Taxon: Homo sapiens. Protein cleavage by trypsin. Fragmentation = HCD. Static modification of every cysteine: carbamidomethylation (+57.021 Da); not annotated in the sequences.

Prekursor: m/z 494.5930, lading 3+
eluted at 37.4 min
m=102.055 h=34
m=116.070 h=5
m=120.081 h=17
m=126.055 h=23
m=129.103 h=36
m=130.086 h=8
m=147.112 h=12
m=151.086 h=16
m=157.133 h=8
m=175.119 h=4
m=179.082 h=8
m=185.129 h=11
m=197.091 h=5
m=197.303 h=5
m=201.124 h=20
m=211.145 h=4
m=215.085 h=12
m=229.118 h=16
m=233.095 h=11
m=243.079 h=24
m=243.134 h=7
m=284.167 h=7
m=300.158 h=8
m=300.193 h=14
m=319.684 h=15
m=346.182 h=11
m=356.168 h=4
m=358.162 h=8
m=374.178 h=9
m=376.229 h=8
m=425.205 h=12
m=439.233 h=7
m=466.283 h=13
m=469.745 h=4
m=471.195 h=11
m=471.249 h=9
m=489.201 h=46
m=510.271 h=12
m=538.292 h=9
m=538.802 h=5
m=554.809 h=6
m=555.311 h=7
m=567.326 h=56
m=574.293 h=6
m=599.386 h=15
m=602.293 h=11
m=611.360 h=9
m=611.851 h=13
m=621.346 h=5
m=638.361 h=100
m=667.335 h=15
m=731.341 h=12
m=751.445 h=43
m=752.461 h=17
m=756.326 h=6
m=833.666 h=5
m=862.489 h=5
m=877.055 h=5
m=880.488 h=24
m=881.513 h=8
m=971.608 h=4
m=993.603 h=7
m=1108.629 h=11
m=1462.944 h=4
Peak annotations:
  147.112 y1
  466.283 y3
  567.326 y4
  284.167 y4++
  638.361 y5
  319.684 y5++
  751.445 y6
  376.229 y6++
  880.488 y7
  554.809 y9++
  374.178 b3
  489.201 b4
  602.293 b5
  731.341 b6
  129.103 y1-H2O
  130.086 y1-NH3
  621.346 y5-NH3
  862.489 y7-H2O
  197.091 b2-CH4SO
  243.079 b2-H2O
  356.168 b3-H2O
  425.205 b4-CH4SO
  471.195 b4-H2O
  538.292 b5-CH4SO
  667.335 b6-CH4SO
  233.095 a2
  346.182 a3
  574.293 a5
  157.133 internal-AL-CO
  185.129 internal-AL
  201.124 internal-LD-CO
  229.118 internal-LD
  243.134 internal-IE
  300.158 internal-ALD
  358.162 internal-DIE
  471.249 internal-LDIE
  102.055 immonium E
  555.311 y9++ isotope
ID: (ac)-M(ox)ALDIEIATYRK
How sure: 99%
Chemical formula: C65H108N16O21S
Theoretical neutral mass: 1480.7596 Da